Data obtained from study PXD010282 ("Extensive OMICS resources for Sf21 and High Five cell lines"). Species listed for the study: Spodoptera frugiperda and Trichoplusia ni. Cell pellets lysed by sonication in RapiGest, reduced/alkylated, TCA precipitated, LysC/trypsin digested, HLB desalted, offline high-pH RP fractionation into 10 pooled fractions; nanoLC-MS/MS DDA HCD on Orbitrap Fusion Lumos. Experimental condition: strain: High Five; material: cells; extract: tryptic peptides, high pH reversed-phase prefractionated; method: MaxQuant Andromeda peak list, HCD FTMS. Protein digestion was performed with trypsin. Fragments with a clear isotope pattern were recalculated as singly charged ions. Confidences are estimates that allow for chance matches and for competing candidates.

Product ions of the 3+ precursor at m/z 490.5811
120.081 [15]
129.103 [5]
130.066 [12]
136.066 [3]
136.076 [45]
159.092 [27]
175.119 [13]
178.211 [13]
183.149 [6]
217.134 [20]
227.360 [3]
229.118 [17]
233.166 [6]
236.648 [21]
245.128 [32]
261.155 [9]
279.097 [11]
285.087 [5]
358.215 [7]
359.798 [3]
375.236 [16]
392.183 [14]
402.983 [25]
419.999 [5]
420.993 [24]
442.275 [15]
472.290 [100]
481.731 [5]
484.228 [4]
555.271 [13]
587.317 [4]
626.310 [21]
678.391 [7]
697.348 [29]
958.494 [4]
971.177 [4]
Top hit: AGFAHAAAWDPLSR
Estimated confidence: 0.99
Modifications: none; Chemical formula: C67H96N20O18; Theoretical neutral mass: 1468.7211 Da; Precursor mass error: +0.2 ppm; Share of listed intensity explained: 54%; Backbone bonds with an ion: 8 of 13; Protein match: Attractin isoform X1 (LOC113494781, A0A7E5VL68); Position in protein: 465-478; Species: Trichoplusia ni; Order taken from the database: A1-H5, L12-S13
Labelled peaks: imm F = 120.081; imm W = 159.092; y1 = 175.119; y4 2+ = 236.648; y2-NH3 = 245.128; y3-NH3 = 358.215; y3 = 375.236; y4 = 472.290; b5 = 484.228; b6 = 555.271; y5 = 587.317; b7 = 626.310; b8 = 697.348